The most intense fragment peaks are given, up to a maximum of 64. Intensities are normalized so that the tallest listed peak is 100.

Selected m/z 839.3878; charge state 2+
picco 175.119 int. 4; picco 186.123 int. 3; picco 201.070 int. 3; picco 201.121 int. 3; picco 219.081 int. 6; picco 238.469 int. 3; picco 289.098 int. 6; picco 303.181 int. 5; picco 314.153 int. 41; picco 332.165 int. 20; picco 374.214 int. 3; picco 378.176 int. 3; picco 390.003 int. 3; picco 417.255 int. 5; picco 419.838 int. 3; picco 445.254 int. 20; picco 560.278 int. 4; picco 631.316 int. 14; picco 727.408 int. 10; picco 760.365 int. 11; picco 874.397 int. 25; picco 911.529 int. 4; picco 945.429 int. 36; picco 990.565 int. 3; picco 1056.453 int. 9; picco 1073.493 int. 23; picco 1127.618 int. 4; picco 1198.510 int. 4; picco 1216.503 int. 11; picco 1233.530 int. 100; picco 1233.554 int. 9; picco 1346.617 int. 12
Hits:
  MSLIC[+57.0215]QANEADAAAGR (prob. 99%)
Error: +0.0 ppm | Bonds covered: 13 of 15 | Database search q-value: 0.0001 | Neutral mass: 1676.761 Da | Order not fixed by the main ion series: M1-S2, A14-G15
Assigned peaks:
mz,ion
175.12,y1
201.07,b2-H2O
219.08,b2
289.10,C[+57.0215]Q internal
303.18,y3
314.15,b3-H2O
332.17,b3
374.21,y4
417.26,a4
445.25,b4
560.28,y6
631.32,y7
760.37,y8
874.40,y9
945.43,y10
1056.45,y11-NH3
1073.49,y11
1216.50,b11-NH3
1233.53,b11
1346.62,y13

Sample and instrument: Species listed for the study: Spodoptera frugiperda and Trichoplusia ni. Experimental condition: strain: High Five; material: cells; extract: tryptic peptides, high pH reversed-phase prefractionated; method: MaxQuant Andromeda peak list, HCD FTMS. Cleaved with trypsin. Note that fragments of known charge are reported as if singly charged.